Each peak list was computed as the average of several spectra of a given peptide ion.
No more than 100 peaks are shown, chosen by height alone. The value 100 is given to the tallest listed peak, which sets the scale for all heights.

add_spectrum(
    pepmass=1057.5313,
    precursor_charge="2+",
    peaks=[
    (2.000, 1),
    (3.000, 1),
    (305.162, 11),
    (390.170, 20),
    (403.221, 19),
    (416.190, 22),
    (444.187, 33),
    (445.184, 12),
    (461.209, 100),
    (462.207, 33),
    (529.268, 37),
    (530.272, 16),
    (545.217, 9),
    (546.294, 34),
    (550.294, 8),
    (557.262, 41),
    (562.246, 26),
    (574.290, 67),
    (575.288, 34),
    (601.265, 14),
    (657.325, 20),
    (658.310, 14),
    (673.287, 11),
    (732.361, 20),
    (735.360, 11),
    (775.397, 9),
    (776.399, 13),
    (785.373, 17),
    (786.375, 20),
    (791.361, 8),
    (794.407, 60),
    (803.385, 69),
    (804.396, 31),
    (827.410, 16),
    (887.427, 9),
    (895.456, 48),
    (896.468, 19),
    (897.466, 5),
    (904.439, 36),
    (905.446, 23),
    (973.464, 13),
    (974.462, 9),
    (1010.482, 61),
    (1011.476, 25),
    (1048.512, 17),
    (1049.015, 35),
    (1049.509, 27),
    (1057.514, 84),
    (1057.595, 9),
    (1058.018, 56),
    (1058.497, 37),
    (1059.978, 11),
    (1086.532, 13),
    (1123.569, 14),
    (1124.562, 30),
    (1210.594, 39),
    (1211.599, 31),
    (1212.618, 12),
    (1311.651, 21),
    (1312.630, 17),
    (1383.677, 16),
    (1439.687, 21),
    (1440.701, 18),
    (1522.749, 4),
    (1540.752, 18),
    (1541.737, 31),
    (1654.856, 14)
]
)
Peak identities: y3 +VER at 403.221, y4 +F at 550.294, y6 +PF at 794.407, y7 +T at 895.456, y8 +D at 1010.482, y9 +L at 1123.569, y10 +S at 1210.594, y11 +T at 1311.651, y13 +GA at 1439.687, y14 +T at 1540.752, y15^2 +I at 827.410, b4 at 390.170, b5 +A at 461.209, b6 +I at 574.290, b8 +TG at 732.361, b9 +A at 803.385, b10 +T at 904.439, y6-H2O at 776.399, y14-H2O at 1522.749, b5-NH3 at 444.187, b6-NH3 at 557.262, b7-H2O at 657.325, b7-NH3 at 658.310, b9-H2O at 785.373, b9-NH3 at 786.375, b10-NH3 at 887.427, b11-H2O at 973.464, b12-H2O at 1086.532, a6 at 546.294, a9 at 775.397, p-H2O^2 at 1048.512, p-NH3^2 at 1049.015, p^2 at 1057.514, b5-NH3 13C at 445.184, b5 13C at 462.207, b6 13C at 575.288, b9 13C at 804.396, y7 13C at 896.468, y7 13C2 at 897.466, b10 13C at 905.446, b11-H2O 13C at 974.462, y8 13C at 1011.476, p-NH3^2 13C at 1049.509, p^2 13C at 1058.018, y10 13C at 1211.599, y10 13C2 at 1212.618, y13 13C at 1440.701, y14 13C at 1541.737
Putative peptide: GANFAITGATSLDTPFFVER
Estimated confidence: 0.99
Chemical formula: C96H144N24O30
Backbone bonds with an ion: 13 of 19
Order not shown by the fragments: G1-F4, P15-F16, V18-R20

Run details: Sample origin: Zea mays. Ions fragmented via CID.